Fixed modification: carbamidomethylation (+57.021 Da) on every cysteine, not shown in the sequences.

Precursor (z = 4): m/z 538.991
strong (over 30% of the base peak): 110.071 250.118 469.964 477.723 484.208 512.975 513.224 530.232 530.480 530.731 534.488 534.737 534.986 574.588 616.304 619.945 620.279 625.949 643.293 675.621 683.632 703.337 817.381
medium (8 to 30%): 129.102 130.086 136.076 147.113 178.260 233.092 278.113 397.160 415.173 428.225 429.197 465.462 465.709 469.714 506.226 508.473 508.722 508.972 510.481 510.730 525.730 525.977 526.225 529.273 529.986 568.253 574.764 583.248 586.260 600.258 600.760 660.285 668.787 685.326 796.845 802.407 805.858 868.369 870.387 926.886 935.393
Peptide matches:
1) NYHQTSHHGHHNSSTSGHK, confident, 99%
Mods: none
Molecular formula: C88H125N35O30
Calculated monoisotopic mass: 2151.9332 Da
Bonds covered: 14 of 18
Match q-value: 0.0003
Protein: PAB1-binding protein 1 (PBP1, P53297)
Location: 704-722
Organism: Saccharomyces cerevisiae
Order taken from the database: T5-H7, G9-H10, S16-G17
Peak annotations: 625.949 (y17 3+), 110.071 (imm(H)), 250.118 (a2), 534.737 (prec-NH3 4+), 534.986 (prec-NH3 4+ iso1), 703.337 (y7), 513.224 (b13 3+), 534.488 (prec-H2O 4+), 616.304 (y6), 643.293 (y12 2+), 484.208 (b12 3+), 530.232 (int. YHQT), 477.723 (y9 2+), 817.381 (y8), 469.964 (y17 4+ iso1), 469.714 (y17 4+), 600.760 (b10 2+ iso1), 429.197 (y12 3+), 600.258 (b10 2+), 574.764 (y11 2+), 136.076 (imm(Y)), 529.273 (y5), 147.113 (y1), 805.858 (y15 2+), 415.173 (b3), 685.326 (y7-H2O), 510.730 (y18 4+ iso1), 428.225 (y4), 935.393 (b17 2+), 130.086 (y1-NH3), 926.886 (b17-NH3 2+), 397.160 (b3-H2O), 278.113 (b2), 668.787 (b11 2+), 129.102 (y1-H2O), 510.481 (y18 4+), 868.369 (b7)

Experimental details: The sample was taken from Saccharomyces cerevisiae. Recorded for this sample: material: recombinant full-length Sgo1 with condensin holo-complex; treatment: BS3 crosslinking; extract: gel band, GluC then trypsin digest. Digest: trypsin. Instrument: Orbitrap Fusion Lumos.